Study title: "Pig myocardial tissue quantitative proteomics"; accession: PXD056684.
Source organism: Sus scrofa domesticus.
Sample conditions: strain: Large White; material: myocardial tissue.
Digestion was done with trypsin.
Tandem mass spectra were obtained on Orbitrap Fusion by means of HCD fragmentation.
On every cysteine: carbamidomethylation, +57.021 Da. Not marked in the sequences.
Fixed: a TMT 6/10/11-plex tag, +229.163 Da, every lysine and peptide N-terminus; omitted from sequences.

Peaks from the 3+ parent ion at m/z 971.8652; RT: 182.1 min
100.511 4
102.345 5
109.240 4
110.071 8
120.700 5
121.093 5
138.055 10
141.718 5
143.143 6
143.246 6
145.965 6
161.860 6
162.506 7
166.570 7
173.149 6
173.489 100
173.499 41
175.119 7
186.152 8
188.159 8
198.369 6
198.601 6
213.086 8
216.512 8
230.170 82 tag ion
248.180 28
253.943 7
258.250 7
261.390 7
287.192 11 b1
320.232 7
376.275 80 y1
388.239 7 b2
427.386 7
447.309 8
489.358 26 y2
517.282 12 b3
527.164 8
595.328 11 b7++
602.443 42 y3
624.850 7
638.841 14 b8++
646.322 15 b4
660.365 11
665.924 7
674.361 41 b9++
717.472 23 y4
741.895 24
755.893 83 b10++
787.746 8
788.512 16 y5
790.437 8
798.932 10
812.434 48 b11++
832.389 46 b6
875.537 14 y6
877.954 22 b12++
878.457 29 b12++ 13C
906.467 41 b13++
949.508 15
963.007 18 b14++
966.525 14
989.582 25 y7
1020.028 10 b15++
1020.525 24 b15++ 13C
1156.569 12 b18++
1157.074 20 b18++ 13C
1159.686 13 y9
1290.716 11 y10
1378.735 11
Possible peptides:
1) GTEEADKSAYLMGLNSADLLK, probability 0.99
Mods: only the fixed ones
Precursor mass error: -1.2 ppm
Intensity explained: 63%
Backbone bonds with an ion: 19 of 20
Measured neutral mass: 2912.574 Da
Termini: one end was not made by the enzyme